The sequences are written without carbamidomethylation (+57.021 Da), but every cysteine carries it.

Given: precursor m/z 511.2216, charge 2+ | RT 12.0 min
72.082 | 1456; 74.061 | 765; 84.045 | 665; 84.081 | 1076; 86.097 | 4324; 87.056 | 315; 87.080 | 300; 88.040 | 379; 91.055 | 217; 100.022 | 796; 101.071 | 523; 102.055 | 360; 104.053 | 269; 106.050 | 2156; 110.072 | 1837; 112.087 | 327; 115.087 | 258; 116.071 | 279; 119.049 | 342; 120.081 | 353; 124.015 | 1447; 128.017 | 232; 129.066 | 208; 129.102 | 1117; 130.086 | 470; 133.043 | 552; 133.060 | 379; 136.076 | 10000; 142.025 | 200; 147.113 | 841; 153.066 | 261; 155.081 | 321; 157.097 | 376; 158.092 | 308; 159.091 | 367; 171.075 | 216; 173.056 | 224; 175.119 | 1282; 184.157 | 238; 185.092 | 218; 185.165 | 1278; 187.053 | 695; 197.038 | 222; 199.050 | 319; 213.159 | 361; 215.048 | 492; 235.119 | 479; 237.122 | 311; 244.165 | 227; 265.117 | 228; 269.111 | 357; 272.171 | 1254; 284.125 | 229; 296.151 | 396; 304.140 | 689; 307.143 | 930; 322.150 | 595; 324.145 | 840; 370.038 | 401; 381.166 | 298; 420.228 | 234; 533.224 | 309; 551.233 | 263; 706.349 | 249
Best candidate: no confident match

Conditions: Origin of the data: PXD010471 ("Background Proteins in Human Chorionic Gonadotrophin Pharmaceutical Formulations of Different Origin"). The sample material stems from Homo sapiens. Proteins were digested with trypsin. Spectra were acquired by HCD fragmentation; the instrument was Q Exactive.